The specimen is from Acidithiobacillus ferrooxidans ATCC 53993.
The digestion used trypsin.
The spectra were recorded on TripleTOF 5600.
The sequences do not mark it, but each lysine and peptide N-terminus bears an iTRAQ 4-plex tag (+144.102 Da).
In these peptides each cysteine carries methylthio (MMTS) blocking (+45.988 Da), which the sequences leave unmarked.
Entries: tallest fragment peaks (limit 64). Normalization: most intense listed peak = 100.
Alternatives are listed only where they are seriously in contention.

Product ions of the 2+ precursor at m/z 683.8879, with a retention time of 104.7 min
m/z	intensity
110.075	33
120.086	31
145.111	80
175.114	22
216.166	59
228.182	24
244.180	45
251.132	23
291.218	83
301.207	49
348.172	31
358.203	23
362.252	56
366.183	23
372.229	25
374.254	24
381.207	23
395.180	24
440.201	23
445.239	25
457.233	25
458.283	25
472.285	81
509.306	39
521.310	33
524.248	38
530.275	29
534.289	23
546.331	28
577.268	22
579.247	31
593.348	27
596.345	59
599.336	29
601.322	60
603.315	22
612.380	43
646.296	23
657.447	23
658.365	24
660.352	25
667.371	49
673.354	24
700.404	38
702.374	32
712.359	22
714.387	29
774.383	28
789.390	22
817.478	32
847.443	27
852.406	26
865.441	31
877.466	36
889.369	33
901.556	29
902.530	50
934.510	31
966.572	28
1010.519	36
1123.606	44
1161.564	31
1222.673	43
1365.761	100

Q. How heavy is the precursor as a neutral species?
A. 1365.761 Da, which is the difference m/z − 1.00728 multiplied by 2.

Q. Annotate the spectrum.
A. b1 = 244.180; y1 = 291.218; y2 = 362.252; b3 = 472.285; y4 = 596.345; b4 = 601.322; b5 = 700.404; y8 = 1010.519; y9 = 1123.606

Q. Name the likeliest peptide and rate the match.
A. VLDEVASFAK
Conf.: confident
Lower-ranked matches: nothing close

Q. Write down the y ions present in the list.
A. y1, y2, y4, y8 and y9.

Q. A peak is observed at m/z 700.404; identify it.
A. m/z 700.404 is identified as b5, representing the first 5 residues (VLDEV), charge 1+.

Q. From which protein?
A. OmpA-like outer membrane protein (FopA, Q84BU8), residues 122 to 131; number of other genes with the same peptide: 1.

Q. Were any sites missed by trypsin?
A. Missed sites: 0.